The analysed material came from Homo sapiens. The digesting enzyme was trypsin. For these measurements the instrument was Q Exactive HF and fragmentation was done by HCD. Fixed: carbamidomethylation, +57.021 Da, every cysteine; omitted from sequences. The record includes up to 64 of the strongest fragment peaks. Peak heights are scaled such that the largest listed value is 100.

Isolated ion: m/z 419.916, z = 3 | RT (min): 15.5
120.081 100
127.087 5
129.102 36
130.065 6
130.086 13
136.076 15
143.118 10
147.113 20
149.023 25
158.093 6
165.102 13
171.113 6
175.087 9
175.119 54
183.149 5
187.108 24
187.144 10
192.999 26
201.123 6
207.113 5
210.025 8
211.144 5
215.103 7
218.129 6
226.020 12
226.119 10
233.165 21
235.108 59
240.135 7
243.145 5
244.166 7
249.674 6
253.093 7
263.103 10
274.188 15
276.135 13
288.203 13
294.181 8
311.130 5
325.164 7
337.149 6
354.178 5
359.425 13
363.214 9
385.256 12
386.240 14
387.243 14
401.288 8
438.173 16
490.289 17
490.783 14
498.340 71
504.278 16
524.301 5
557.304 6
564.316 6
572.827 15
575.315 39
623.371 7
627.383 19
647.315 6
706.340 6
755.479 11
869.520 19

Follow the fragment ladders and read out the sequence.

Taking the precursor at m/z 419.916 with its charge of 3+, we get a neutral mass of 1256.726 Da.

We read the y series from the C-terminus, starting from water plus a proton (19.018):
y1 175.119: +156.101 = R
y2 288.203: +113.084 = L/I
y3 401.288: +113.085 = L/I
y4 498.340: +97.052 = P
y5 627.383: +129.043 = E
y6 755.479: +128.096 = K
y7 869.520: +114.041 = N
Subtracting the last y ion from MH+: 388.21 = unidentified residues

The steps fix {388.21}NKEPLLR, where a mass stands for residues that they leave open. Any L could be I.

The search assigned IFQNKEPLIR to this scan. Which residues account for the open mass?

Gap 388.21 -> IFQ (388.211)
The whole peptide comes to 1256.724 Da, against 1256.726 measured.

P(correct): 99%
Annotation:
120.08,imm. F
158.09,y1-NH3
175.12,y1
233.17,a2
249.67,y4(2+)
288.20,y2
401.29,y3
490.29,y8-H2O(2+)
490.78,y8-NH3(2+)
498.34,y4
564.32,y9-NH3(2+)
572.83,y9(2+)
627.38,y5
755.48,y6
869.52,y7